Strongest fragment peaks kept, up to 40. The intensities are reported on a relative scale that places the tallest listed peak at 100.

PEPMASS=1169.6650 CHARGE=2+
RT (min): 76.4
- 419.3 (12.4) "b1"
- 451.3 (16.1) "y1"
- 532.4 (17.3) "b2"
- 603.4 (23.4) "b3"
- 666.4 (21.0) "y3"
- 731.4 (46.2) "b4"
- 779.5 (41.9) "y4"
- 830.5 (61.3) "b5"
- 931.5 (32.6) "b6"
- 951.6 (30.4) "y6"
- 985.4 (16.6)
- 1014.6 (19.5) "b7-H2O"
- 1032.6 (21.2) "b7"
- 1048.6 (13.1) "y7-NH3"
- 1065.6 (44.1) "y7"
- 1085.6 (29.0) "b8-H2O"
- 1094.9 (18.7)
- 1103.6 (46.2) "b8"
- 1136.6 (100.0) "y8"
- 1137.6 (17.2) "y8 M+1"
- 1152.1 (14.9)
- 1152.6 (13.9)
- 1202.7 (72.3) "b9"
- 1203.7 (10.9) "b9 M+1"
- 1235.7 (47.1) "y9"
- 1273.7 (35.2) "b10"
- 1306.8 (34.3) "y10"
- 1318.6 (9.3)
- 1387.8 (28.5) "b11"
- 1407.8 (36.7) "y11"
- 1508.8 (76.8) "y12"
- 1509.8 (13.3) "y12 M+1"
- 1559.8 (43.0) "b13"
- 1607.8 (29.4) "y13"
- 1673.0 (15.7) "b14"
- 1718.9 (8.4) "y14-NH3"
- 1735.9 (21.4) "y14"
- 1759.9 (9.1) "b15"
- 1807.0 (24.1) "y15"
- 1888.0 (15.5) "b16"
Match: (tmtpro)-NIAQVTTAVANGDLSQK(tmtpro) (0.99)
PTMs: a TMTpro tag on the N-terminus and a TMTpro tag on K17
Monoisotopic mass: 2337.3149 Da
Precursor mass error: +0.2 ppm
Bond coverage: 15 of 16
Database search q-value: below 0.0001

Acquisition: Origin (species): Streptomyces formicae. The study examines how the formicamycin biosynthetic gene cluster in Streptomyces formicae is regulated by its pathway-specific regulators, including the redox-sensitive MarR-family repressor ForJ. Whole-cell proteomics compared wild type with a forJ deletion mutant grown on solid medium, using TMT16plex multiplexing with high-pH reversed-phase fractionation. Sample conditions: material: whole-cell biomass; medium: SFM agar; time: 5 days growth. The protease here was trypsin. Fragmentation by CID; spectra measured on Orbitrap Eclipse. Fragments were measured at unit resolution, so match them within 0.5 m/z.